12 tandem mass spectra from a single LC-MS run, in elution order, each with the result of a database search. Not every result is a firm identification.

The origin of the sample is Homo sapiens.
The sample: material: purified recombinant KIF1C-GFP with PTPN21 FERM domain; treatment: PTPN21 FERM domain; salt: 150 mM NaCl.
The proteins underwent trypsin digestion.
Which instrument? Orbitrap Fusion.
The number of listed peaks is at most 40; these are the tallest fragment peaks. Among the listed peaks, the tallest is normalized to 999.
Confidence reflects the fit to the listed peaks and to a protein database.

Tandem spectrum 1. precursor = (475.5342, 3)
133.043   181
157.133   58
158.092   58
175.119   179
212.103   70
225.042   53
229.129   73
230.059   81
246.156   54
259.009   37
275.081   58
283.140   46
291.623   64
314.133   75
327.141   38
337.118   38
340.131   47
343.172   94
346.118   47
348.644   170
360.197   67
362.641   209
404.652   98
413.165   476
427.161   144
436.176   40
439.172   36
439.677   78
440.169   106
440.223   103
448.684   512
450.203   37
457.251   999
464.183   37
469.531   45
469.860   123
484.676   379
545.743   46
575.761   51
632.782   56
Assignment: C(cam)NAIINEDPNAR plus a calcium ion in place of two protons (+37.947 Da), site not determined
Assignment confidence: good
Source protein: Kinesin-like protein KIF1C (KIF1C, O43896)
Fragment annotation: 133.043 [a1], 158.092 [y1-NH3], 175.119 [y1], 212.103 [int(PN)], 229.129 [y4^2+], 246.156 [y2], 275.081 [b2], 283.140 [int(PNA)], 343.172 [y3-NH3], 346.118 [b3], 360.197 [y3], 427.161 [y7^2+], 440.223 [y4-NH3], 457.251 [y4], 469.531 [p-H2O^3+], 469.860 [p-NH3^3+], 575.761 [y10^2+], 632.782 [y11^2+]

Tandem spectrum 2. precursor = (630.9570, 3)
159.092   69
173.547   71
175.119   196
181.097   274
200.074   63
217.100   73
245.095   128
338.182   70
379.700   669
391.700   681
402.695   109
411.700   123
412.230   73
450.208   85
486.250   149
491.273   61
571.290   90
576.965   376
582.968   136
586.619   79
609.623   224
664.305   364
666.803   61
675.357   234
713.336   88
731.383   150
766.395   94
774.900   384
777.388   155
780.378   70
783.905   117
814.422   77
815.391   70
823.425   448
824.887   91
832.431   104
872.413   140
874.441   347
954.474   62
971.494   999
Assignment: M(ox)PSARPPS(ph)PPLSSWER
Assignment confidence: good
Formula: C79H124N23O27PS
Source protein: Kinesin-like protein KIF1C (KIF1C, O43896)
Residues whose order the peaks leave open: A4-R5, P6-S8, S12-E15
Fragment annotation: 159.092 [immonium W], 175.119 [y1], 181.097 [b2-CH4SO], 217.100 [a2], 245.095 [b2], 411.700 [b8-H3PO4^2+], 412.230 [int(PSAR)], 486.250 [y8^2+], 571.290 [int(PLSSW)], 609.623 [p-CH4SO^3+], 664.305 [y5], 666.803 [y11^2+], 731.383 [y13-H3PO4^2+], 774.900 [y14-H3PO4^2+], 777.388 [y6], 780.378 [y13^2+], 823.425 [y15-H3PO4^2+], 872.413 [y15^2+], 874.441 [y7], 954.474 [y8-NH3], 971.494 [y8]

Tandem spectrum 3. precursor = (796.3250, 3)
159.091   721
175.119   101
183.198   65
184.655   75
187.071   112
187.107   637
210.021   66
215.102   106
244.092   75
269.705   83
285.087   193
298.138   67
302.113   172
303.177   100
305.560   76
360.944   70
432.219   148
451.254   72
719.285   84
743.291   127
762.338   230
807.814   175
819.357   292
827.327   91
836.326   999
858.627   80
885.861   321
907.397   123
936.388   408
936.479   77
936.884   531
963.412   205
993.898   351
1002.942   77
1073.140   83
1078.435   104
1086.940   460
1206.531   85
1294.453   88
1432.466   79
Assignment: DVWDTVGEEEGGGAGSGGGSEEGAR plus a sodium ion in place of a proton (+21.982 Da), site not determined
Assignment confidence: good
Source protein: Kinesin-like protein KIF1C (KIF1C, O43896)
Fragment annotation: 159.091 [immonium W], 175.119 [y1], 187.071 [int(GE)], 187.107 [a2], 215.102 [b2], 244.092 [int(EGG)], 302.113 [int(WD)], 303.177 [y3], 432.219 [y4], 743.291 [y17^2+], 762.338 [y8], 807.814 [y18^2+], 819.357 [y9], 827.327 [y19-H2O^2+], 836.326 [y19^2+], 885.861 [y20^2+], 936.388 [y21^2+], 936.884 [y21^2+ iso1], 963.412 [y11], 993.898 [y22^2+], 1086.940 [y23^2+]

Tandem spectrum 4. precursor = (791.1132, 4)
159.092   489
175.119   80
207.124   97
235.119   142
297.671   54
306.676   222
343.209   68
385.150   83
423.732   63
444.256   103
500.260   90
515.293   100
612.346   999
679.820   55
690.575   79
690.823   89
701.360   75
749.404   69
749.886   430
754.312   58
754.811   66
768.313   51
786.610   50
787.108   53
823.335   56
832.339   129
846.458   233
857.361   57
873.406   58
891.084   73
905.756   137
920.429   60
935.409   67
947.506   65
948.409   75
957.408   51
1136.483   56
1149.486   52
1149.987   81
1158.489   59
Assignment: ESWPGMGSGEAPTPLQPPEEVTPHPATPAR, carrying a calcium ion in place of two protons (+37.947 Da) at an undetermined site
Assignment confidence: tentative
Fragment annotation: 159.092 [immonium W], 175.119 [y1], 207.124 [int(PH-CO)], 235.119 [int(PH)], 297.671 [y6-H2O^2+], 306.676 [y6^2+], 343.209 [y3], 385.150 [b3-H2O], 423.732 [y8^2+], 444.256 [y4], 500.260 [y14^3+], 515.293 [y5], 612.346 [y6], 690.575 [y27^4+], 690.823 [y27^4+ iso1], 701.360 [y13^2+], 749.404 [y7], 749.886 [y14^2+], 786.610 [p-H2O^4+], 846.458 [y8], 920.429 [y27^3+], 947.506 [y9]

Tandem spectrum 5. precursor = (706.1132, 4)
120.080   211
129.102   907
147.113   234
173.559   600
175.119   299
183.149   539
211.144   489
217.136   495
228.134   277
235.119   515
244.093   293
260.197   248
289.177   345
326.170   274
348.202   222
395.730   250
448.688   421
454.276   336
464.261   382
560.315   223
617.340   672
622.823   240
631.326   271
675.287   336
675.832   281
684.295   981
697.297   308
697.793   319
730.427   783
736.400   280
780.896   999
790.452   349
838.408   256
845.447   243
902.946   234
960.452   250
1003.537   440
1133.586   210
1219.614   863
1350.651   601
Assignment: KTPHLVNLNEDPLMSEC(cam)LLYH(cam)IK
Assignment confidence: good
Formula: C125H201N33O37S2
Source protein: Kinesin-like protein KIF1C (KIF1C, O43896)
Residues whose order the peaks leave open: K1-H4, V6-N7, L8-N9, P12-L13, C17-L18
Fragment annotation: 129.102 [y1-H2O], 147.113 [y1], 183.149 [int(PL-CO)], 211.144 [int(PL)], 228.134 [int(NL)], 235.119 [int(PH)], 244.093 [int(NE)], 260.197 [y2], 289.177 [b5^2+], 326.170 [int(DPL)], 348.202 [int(PHL)], 395.730 [b7^2+], 454.276 [y3], 464.261 [b4], 560.315 [b5-NH3], 617.340 [y4], 622.823 [b11-NH3^2+], 631.326 [b11^2+], 675.832 [y10^2+], 730.427 [y5], 736.400 [b13^2+], 780.896 [y12^2+], 790.452 [b7], 838.408 [y13^2+], 845.447 [b15^2+], 902.946 [y14^2+], 1003.537 [y7], 1219.614 [y9], 1350.651 [y10]

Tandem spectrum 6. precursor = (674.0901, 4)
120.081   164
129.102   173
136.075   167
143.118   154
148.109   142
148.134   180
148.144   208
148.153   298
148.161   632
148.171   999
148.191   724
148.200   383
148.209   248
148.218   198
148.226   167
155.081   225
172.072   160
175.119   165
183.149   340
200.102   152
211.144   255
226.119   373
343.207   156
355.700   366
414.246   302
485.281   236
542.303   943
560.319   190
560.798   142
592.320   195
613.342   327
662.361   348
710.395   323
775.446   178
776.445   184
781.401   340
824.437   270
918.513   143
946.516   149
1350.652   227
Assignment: TPHLVNLNEDPLMSE(cam)C(cam)LLYHIK
Assignment confidence: speculative
Lower-ranked matches: TPHLVNLNEDPLM(cam)SEC(cam)LLYHIK - speculative
Too few site-determining ions to place the modification firmly.
Fragment annotation (top candidate): 129.102 [y1-H2O], 136.075 [immonium Y], 560.319 [y4], 662.361 [b6], 775.446 [b7], 946.516 [y7], 1350.652 [y10]

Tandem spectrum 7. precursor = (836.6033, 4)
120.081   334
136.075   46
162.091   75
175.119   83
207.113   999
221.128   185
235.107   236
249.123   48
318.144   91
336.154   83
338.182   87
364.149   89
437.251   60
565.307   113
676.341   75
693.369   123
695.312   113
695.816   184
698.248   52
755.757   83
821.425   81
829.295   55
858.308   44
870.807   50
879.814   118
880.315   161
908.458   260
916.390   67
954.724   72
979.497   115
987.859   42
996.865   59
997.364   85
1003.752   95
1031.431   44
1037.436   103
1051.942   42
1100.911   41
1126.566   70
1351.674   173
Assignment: SFTFDYSYWSHTSTEDPQFASQQQVYR plus a calcium ion in place of two protons (+37.947 Da), site not determined
Assignment confidence: tentative
Fragment annotation: 120.081 [immonium F], 136.075 [immonium Y], 175.119 [y1], 207.113 [a2], 221.128 [int(FT-CO)], 235.107 [b2], 249.123 [int(FT)], 318.144 [b3-H2O], 336.154 [b3], 338.182 [y2], 364.149 [int(TFD)], 437.251 [y3], 565.307 [y4], 676.341 [y11^2+], 693.369 [y5], 821.425 [y6], 908.458 [y7], 979.497 [y8], 987.859 [b16-H2O^2+], 996.865 [b16^2+], 997.364 [b16^2+ iso1], 1100.911 [b18-NH3^2+], 1126.566 [y9], 1351.674 [y11]

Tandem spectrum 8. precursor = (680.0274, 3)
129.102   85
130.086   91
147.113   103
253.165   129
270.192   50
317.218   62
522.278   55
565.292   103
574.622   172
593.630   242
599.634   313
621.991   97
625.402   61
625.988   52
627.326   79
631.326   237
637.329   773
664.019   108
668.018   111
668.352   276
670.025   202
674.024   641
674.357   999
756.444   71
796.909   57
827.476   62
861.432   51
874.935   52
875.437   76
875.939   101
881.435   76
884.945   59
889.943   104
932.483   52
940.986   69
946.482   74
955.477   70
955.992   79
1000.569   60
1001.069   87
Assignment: LRELLMAQGLSASALEGLK plus a calcium ion in place of two protons (+37.947 Da), site not determined
Assignment confidence: tentative
Fragment annotation: 129.102 [y1-H2O], 130.086 [y1-NH3], 147.113 [y1], 253.165 [b2-NH3], 270.192 [b2], 317.218 [y3], 625.402 [b5], 674.024 [p-H2O^3+], 674.357 [p-NH3^3+], 756.444 [b6], 827.476 [b7], 861.432 [b16^2+], 875.939 [y17-H2O^2+], 881.435 [b17-NH3^2+], 884.945 [y17^2+], 889.943 [b17^2+], 946.482 [b18^2+]

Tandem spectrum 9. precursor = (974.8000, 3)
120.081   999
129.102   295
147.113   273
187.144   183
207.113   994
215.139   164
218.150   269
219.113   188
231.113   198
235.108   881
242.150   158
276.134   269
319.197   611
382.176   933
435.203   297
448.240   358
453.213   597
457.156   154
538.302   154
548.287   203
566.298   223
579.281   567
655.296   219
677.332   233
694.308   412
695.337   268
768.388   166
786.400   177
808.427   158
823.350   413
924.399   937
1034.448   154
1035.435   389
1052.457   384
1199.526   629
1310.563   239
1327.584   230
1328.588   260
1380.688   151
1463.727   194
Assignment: SFFALELAN(deam)KEETIQFQTEDMETAK selected as M+1
Assignment confidence: fair
Lower-ranked matches: SFFALELANKEETIQFQTEDMETAK selected as M+2 - speculative
A deamidated peptide is hard to tell from a heavier isotope of the unmodified one.
Source protein: Tyrosine-protein phosphatase non-receptor type 21 (PTPN21, Q16825)
Fragment annotation (top candidate): 120.081 [immonium F], 129.102 [y1-H2O], 147.113 [y1], 187.144 [int(TI-CO)], 207.113 [a2], 215.139 [int(TI)], 218.150 [y2], 219.113 [int(FA)], 235.108 [b2], 242.150 [int(IQ)], 276.134 [int(QF)], 319.197 [y3], 382.176 [b3], 435.203 [b4-H2O], 448.240 [y4], 453.213 [b4], 538.302 [a5], 548.287 [b5-H2O], 566.298 [b5], 579.281 [y5], 655.296 [y11-H2O^2+], 677.332 [b6-H2O], 694.308 [y6], 695.337 [b6], 808.427 [b7], 823.350 [y7], 924.399 [y8], 1034.448 [y9-H2O], 1035.435 [y9-NH3], 1052.457 [y9], 1199.526 [y10], 1310.563 [y11-NH3], 1327.584 [y11], 1328.588 [y11 iso1]

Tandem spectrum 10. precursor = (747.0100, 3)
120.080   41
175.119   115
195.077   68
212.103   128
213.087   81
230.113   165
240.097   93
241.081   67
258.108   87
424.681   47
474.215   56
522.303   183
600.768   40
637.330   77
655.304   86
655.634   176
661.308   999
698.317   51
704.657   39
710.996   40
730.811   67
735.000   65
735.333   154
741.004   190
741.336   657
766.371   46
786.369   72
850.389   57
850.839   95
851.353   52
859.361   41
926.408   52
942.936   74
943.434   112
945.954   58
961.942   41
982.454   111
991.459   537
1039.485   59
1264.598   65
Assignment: not identified

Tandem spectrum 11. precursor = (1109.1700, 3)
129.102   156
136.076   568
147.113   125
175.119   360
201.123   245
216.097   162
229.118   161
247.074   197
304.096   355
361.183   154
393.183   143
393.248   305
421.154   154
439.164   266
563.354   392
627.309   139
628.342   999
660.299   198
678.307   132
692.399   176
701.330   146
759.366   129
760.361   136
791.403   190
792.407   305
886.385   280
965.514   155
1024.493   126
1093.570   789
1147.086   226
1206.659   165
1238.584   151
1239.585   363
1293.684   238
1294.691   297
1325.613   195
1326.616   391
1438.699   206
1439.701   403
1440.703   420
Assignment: MDGYGEESYPAKDSQ(deam)GSDISIGAC(cam)LEGIFVK selected as M+1
Assignment confidence: good
Formula: C143H218N34O53S2
Source protein: Tyrosine-protein phosphatase non-receptor type 21 (PTPN21, Q16825)
Residues whose order the peaks leave open: M1-D2, Y4-I19, G22-A23, C24-L25, G27-I28, F29-V30
Fragment annotation: 129.102 [y1-H2O], 136.076 [immonium Y], 147.113 [y1], 247.074 [b2], 304.096 [b3], 393.248 [y3], 563.354 [y5], 692.399 [y6], 965.514 [y8], 1093.570 [y10], 1206.659 [y11], 1293.684 [y12], 1294.691 [y12 iso1]

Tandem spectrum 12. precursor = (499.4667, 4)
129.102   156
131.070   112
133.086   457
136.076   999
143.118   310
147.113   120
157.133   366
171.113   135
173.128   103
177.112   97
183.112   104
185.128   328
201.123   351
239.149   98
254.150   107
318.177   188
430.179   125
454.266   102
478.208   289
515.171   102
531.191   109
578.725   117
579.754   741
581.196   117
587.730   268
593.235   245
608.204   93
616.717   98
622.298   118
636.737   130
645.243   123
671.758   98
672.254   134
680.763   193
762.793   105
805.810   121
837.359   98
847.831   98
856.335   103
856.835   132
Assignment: LAVTSYADIADLMDC(cam)GNK and a calcium ion in place of two protons (+37.947 Da), position not fixed by the fragments
Assignment confidence: good
Source protein: Kinesin-like protein KIF1C (KIF1C, O43896)
Fragment annotation: 129.102 [y1-H2O], 136.076 [immonium Y], 143.118 [int(AV-CO)], 147.113 [y1], 157.133 [a2], 171.113 [int(AV)], 173.128 [int(VT-CO)], 183.112 [int(VT-H2O)], 185.128 [b2], 201.123 [int(VT)], 318.177 [y3], 454.266 [b5-H2O], 478.208 [y4], 531.191 [y9^2+], 578.725 [y10-H2O^2+], 587.730 [y10^2+], 593.235 [y5], 636.737 [y11-NH3^2+], 645.243 [y11^2+], 671.758 [y12-H2O^2+], 672.254 [y12-NH3^2+], 680.763 [y12^2+], 805.810 [y14^2+], 837.359 [y7], 856.335 [y15^2+], 856.835 [y15^2+ iso1]